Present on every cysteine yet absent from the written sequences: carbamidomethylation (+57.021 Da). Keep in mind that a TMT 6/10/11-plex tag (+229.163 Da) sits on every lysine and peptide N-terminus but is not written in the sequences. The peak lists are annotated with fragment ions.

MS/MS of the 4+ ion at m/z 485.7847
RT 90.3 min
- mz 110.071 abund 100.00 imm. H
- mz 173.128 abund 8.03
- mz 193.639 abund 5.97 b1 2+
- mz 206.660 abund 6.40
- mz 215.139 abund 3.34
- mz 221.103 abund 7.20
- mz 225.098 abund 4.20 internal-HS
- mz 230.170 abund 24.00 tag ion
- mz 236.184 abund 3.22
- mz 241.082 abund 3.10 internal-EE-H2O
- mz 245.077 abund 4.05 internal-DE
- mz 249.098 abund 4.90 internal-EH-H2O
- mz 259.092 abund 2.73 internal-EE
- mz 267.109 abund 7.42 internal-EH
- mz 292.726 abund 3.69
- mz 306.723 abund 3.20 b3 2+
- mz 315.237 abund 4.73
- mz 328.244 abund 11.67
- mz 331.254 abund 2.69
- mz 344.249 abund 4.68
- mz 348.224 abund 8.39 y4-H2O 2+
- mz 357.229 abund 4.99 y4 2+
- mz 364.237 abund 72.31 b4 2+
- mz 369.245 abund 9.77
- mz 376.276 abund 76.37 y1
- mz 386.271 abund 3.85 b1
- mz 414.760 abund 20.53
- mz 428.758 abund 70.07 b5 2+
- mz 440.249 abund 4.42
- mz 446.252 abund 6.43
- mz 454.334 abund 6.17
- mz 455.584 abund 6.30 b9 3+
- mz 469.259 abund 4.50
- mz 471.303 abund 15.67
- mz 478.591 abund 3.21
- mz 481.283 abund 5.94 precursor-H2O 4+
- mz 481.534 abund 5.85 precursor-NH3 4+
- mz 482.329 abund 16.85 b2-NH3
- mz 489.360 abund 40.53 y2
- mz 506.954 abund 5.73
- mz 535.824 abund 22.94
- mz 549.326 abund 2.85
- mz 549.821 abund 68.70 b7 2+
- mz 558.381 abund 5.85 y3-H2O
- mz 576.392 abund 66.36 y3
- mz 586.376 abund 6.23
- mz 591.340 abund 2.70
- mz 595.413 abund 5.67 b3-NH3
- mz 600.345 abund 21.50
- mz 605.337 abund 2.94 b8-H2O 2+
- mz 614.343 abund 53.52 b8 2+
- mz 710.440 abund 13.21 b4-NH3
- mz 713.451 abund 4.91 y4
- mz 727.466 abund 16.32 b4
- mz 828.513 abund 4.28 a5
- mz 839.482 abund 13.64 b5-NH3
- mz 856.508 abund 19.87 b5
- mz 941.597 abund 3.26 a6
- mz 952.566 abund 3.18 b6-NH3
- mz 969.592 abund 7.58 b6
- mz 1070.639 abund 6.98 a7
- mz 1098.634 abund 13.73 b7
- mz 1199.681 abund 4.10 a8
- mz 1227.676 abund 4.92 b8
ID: RILDEIEEHSIK
ID confidence: 0.99
Calculated mass: 1939.1144 Da; Precursor error: -2.4 ppm; Share of listed intensity explained: 81%; Bonds covered: 10 of 11; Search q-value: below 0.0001; Protein: Septin-2 (Septin2, P42208); Organism: Mus musculus; Residues the ladder does not order: none

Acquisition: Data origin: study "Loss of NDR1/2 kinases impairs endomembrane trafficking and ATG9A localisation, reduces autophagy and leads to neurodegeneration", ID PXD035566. Sample origin: Mus musculus. Experimental condition: strain: C57BL/6J background; material: hippocampus; time: postnatal day 20; extract: total proteome (phospho-enrichment flow-through), high-pH reversed-phase fraction; tmt mix: 5 control and 5 Ndr1/2 double knockout hippocampi; fraction: high-pH fraction 4. Cleaved with trypsin. Precursors were fragmented using HCD; instrument: Orbitrap Eclipse.